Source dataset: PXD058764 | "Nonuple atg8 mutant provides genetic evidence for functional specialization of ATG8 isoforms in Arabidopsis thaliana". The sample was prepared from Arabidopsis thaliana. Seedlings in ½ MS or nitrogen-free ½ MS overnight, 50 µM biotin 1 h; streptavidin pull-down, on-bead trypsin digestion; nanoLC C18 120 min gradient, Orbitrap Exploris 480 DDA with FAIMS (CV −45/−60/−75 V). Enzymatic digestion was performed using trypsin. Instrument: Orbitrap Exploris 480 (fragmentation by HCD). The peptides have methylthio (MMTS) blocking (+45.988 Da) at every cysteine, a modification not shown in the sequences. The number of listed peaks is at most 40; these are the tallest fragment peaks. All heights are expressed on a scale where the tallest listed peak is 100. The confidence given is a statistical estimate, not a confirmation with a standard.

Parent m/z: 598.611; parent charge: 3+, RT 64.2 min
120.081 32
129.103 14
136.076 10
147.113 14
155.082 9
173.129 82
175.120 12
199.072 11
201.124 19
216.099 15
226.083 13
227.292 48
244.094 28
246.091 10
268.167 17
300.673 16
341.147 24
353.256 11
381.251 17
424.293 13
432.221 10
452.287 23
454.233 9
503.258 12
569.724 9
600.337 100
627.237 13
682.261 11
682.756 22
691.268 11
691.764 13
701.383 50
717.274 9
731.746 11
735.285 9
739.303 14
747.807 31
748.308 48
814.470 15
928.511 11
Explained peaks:
ion	m/z
y1-H2O	129.103
y1	147.113
a2	216.099
b2-H2O	226.083
b2	244.094
y5^2+	300.673
internal-PDQ	341.147
internal-PDQL	454.233
y5	600.337
y6	701.383
b7-H2O	717.274
b7	735.285
y7	814.470
y8	928.511
Top candidate: NETSSSEMNLTPDQLK (90%)
Molecular formula: C72H120N20O31S
Monoisotopic mass: 1792.8149 Da
Share of listed intensity explained: 39%
Cleavages seen: 7 of 15
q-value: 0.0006